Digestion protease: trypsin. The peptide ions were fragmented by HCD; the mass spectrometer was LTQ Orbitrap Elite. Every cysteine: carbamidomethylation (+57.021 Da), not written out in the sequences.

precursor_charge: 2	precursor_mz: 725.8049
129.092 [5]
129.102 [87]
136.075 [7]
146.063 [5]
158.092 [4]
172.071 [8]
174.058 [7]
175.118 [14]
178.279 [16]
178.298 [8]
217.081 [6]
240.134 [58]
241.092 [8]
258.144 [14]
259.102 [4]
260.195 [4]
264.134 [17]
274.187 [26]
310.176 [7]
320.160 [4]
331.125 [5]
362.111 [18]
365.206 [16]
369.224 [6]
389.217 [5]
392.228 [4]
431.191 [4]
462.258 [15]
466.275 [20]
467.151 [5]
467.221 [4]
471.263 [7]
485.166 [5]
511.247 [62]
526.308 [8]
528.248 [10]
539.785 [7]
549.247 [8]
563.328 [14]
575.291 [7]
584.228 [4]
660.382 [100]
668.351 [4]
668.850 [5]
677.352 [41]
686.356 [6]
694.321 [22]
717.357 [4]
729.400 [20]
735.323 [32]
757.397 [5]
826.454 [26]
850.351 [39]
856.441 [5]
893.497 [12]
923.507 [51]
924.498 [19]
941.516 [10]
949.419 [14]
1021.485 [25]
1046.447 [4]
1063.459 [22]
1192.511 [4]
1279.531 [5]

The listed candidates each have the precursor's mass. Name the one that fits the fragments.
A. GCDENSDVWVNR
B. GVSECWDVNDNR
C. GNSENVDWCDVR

It is C, GNSENVDWCDVR. Matched b and y ion counts: 1 for A, 1 for B and 12 for C.

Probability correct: 99%
Fragment ions:
158.092	y(1)-NH3
172.071	b(2)
175.118	y(1)
241.092	b(3)-H2O
259.102	b(3)
274.187	y(2)
331.125	int. NSE
389.217	y(3)
485.166	b(5)-NH3
549.247	y(4)
584.228	b(6)-NH3
735.323	y(5)
850.351	y(6)
949.419	y(7)
1046.447	y(8)-NH3
1063.459	y(8)
1192.511	y(9)
1279.531	y(10)